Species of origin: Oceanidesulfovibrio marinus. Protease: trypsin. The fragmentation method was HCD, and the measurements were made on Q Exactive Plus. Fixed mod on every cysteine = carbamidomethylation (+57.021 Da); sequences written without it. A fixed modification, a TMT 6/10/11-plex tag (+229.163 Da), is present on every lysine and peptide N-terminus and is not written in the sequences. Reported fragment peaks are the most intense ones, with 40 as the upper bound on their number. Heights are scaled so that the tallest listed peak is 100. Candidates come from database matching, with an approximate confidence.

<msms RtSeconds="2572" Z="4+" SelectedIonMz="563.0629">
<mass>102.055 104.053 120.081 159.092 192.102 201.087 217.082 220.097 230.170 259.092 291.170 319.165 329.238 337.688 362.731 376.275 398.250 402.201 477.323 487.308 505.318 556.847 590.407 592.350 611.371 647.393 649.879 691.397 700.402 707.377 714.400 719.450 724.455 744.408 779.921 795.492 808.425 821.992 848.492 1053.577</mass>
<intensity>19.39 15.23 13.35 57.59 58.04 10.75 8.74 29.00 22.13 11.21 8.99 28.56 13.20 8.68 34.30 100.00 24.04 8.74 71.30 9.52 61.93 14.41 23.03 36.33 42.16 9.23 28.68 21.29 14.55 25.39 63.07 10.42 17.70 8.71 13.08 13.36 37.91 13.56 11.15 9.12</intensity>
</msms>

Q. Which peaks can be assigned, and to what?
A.
ion	m/z
y1	376.275
b8++	714.400
y2	505.318
immonium W	159.092
b7++	649.879
tag ion	230.170
y3	691.397
immonium E	102.055
immonium M	104.053
b5++	556.847
b9++	779.921
y2-H2O	487.308
y3-NH3++	337.688

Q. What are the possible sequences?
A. IKPWEGEEMWEK
Est. probability: 99%

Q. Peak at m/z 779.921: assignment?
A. m/z 779.921: b9++, the first 9 residues (IKPWEGEEM), charge 2+.

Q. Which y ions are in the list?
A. y1, y2 and y3.